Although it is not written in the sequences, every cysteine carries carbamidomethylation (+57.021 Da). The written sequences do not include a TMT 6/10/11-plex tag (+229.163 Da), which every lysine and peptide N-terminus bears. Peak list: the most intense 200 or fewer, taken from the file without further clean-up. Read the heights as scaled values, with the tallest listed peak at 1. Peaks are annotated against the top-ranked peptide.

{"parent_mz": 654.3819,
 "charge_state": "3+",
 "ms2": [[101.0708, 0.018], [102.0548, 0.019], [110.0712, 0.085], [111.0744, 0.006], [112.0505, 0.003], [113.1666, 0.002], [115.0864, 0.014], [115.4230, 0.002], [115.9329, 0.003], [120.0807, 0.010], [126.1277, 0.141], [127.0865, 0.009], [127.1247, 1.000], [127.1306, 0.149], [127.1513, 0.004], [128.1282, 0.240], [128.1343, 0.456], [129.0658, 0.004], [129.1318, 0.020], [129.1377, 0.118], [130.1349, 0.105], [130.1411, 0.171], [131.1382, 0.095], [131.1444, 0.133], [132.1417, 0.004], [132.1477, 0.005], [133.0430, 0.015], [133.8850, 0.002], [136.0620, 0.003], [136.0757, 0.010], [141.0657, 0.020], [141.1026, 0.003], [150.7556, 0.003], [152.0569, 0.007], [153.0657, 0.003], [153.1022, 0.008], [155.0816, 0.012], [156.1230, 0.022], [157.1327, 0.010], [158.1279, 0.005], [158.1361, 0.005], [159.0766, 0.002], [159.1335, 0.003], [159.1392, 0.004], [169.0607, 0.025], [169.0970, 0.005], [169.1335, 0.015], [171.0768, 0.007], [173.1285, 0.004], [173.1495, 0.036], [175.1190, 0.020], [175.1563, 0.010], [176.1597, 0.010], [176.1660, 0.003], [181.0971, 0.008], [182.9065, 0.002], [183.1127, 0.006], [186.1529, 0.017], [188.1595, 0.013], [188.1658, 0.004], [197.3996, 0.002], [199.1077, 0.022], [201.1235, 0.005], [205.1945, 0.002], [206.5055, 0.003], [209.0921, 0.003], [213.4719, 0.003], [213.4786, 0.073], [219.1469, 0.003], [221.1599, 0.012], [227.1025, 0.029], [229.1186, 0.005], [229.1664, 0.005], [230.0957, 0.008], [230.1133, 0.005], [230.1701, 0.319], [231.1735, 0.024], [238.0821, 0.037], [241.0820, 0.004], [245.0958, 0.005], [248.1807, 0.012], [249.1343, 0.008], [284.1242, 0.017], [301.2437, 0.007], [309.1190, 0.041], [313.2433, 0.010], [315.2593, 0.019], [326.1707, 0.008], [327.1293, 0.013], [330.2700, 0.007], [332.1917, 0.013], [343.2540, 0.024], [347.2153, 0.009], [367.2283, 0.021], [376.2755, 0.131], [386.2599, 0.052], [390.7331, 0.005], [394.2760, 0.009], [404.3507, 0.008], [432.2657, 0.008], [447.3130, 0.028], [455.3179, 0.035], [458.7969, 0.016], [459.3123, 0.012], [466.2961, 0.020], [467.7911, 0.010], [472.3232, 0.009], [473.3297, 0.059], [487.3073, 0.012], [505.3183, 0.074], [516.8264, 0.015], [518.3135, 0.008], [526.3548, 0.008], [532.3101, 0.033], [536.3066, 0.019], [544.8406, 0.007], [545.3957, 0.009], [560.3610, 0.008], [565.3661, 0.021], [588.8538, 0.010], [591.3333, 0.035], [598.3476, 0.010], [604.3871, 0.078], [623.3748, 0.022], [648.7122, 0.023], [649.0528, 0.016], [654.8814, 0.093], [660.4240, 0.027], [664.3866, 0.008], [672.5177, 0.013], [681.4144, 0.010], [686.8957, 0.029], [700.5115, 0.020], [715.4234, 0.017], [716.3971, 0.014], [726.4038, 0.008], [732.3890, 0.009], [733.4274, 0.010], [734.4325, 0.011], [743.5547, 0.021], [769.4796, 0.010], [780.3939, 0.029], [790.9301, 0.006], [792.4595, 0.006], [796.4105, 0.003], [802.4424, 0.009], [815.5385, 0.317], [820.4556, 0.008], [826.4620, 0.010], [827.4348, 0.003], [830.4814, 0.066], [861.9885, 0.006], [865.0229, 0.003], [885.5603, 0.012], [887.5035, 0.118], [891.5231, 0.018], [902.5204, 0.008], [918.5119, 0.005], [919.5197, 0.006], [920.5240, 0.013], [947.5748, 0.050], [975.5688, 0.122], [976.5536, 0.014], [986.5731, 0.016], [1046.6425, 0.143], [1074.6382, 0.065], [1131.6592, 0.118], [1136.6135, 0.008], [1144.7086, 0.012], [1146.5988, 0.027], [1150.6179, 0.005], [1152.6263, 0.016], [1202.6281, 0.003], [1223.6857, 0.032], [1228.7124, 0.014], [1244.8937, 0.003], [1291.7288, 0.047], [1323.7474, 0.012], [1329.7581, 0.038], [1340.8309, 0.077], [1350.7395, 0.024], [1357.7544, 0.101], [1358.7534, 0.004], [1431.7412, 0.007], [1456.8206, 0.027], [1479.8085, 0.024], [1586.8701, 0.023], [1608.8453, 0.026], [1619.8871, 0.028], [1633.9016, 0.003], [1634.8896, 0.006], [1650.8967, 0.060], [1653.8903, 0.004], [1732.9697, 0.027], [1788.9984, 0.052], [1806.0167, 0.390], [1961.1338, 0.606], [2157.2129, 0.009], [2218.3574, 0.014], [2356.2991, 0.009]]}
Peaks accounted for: y1 +K = 376.2755, y2 +E = 505.3183, y3 +V = 604.3871, y4 +E = 733.4274, y5 +P = 830.4814, y6 +G = 887.5035, y7 +V = 986.5731, y8 +C = 1146.5988, b1 +L = 343.2540, b2 +K = 700.5115, b3 +D = 815.5385, b4 +C = 975.5688, b5 +V = 1074.6382, b6 +G = 1131.6592, b7 +P = 1228.7124, b8 +E = 1357.7544, b9 +V = 1456.8206, y2-H2O = 487.3073, y4-H2O = 715.4234, y4-NH3 = 716.3971, a1 = 315.2593, a2 = 672.5177, a4 = 947.5748, a5 = 1046.6425, a8 = 1329.7581, precursor-NH3+++ = 648.7122, precursor = 1961.1338, internal-GPE = 284.1242, internal-PEV = 326.1707, internal-KDCV = 732.3890, Imm-E = 102.0548, Imm-C(cam) = 133.0430, intact tag = 230.1701, reporter = 126.1277, reporter = 127.1247, reporter = 127.1306, reporter = 128.1282, reporter = 128.1343, reporter = 129.1318, reporter = 129.1377, reporter = 130.1349, reporter = 130.1411, reporter = 131.1382, reporter = 131.1444, reporter iso1 = 132.1417, reporter iso1 = 132.1477, intact tag iso1 = 231.1735, precursor-NH3+++ iso1 = 649.0528, b8 iso1 = 1358.7534
Peptide call: LKDCVGPEVEK (near certain)
Mods: only the fixed ones | Chemical formula: C78[13C]12H152N17[15N]3O25S | Theoretical neutral mass: 1960.1272 Da | Precursor error: -1.7 ppm | Explained intensity: 67% | Taxon: Homo sapiens | Neutral mass: 1960.124 Da | Cleavage: one end was not made by the enzyme | Residues whose order the peaks leave open: none

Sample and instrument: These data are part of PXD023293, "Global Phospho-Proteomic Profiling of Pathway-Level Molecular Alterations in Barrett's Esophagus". The biological material was derived from Homo sapiens. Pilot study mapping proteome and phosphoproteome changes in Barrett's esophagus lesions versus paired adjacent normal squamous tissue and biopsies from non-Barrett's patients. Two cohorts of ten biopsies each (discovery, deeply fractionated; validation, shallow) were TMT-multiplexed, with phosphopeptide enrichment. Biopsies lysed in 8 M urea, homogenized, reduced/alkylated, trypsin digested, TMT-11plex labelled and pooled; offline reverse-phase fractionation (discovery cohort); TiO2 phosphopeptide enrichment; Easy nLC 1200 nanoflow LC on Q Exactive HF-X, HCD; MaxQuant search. The sample: material: esophageal biopsy; multiplexed: Barrett's esophagus, paired adjacent normal and non-Barrett's control biopsies. Protein cleavage by trypsin. Run on Q Exactive HF-X. The software merged each recognised isotope cluster into one peak at charge 1.